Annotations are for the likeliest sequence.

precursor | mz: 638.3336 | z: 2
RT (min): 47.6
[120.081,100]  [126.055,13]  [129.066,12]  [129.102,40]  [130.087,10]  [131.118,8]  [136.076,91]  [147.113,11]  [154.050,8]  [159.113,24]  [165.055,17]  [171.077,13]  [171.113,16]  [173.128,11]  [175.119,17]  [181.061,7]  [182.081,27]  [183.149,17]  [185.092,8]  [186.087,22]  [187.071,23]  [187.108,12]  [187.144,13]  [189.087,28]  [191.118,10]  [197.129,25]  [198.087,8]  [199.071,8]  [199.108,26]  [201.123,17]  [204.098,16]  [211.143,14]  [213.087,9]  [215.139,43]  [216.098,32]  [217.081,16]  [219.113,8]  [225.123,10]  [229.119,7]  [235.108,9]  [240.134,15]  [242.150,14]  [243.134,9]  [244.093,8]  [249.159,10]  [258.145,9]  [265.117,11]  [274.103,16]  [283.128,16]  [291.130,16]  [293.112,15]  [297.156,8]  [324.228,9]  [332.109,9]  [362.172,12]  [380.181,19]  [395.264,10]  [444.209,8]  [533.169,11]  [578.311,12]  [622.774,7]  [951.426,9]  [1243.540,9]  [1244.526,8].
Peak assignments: 120.08 immonium F; 187.07 y2-NH3; 186.09 y2-H2O; 201.12 b2; 291.13 y3; 204.10 y2; 274.10 y3-NH3; 173.13 a2; 395.26 internal PILA; 324.23 internal PIL; 444.21 b4; 297.16 b3-H2O
ID: VTNEPILAFSQG - 0.80 or something unlisted - 0.20

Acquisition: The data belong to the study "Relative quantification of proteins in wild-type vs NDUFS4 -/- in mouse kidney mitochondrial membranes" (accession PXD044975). Organism of origin: Mus musculus. The sample: material: kidney mitochondrial membranes; genotype: wild type; health: healthy; time: age 4-5 weeks. Proteins were subjected to digestion with trypsin. Instrument used: Q Exactive HF. Fragmentation used: HCD.